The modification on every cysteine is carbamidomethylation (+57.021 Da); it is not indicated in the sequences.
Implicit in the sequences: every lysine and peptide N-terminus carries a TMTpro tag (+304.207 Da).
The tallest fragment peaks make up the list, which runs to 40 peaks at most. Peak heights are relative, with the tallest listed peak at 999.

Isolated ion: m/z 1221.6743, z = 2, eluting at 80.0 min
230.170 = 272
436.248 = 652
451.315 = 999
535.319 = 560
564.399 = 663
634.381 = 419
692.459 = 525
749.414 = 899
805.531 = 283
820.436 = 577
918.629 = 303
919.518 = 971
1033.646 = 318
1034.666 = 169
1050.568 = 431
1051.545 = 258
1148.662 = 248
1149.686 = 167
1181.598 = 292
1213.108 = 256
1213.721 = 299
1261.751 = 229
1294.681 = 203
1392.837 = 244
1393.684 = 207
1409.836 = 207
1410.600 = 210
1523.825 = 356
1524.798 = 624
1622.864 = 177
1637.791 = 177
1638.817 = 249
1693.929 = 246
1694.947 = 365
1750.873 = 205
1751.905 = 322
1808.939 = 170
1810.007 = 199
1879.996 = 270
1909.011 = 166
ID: MVVDAVMMLDDLLQLK
ID confidence: 0.99
Alternatives: none in contention
Mods: only the fixed ones
Error: -10.3 ppm
Explained intensity: 68%
Cleavages seen: 15 of 15
Ion assignments:
- y1 +K, 451.315
- y2 +L, 564.399
- y3 +Q, 692.459
- y4 +L, 805.531
- y5 +L, 918.629
- y6 +D, 1033.646
- y7 +D, 1148.662
- y8 +L, 1261.751
- y10 +MM, 1523.825
- y12 +AV, 1693.929
- y13 +D, 1808.939
- b1 +M, 436.248
- b2 +V, 535.319
- b3 +V, 634.381
- b4 +D, 749.414
- b5 +A, 820.436
- b6 +V, 919.518
- b7 +M, 1050.568
- b8 +M, 1181.598
- b9 +L, 1294.681
- b12 +DDL, 1637.791
- b13 +L, 1750.873

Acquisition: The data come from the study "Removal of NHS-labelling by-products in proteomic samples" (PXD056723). Species in the dataset: Homo sapiens and Bos taurus. The sample: strain: Expi293; material: cell line tryptic peptides; treatment: Tris quench. The sample was digested using trypsin. Spectra from Orbitrap Ascend, fragmentation method HCD.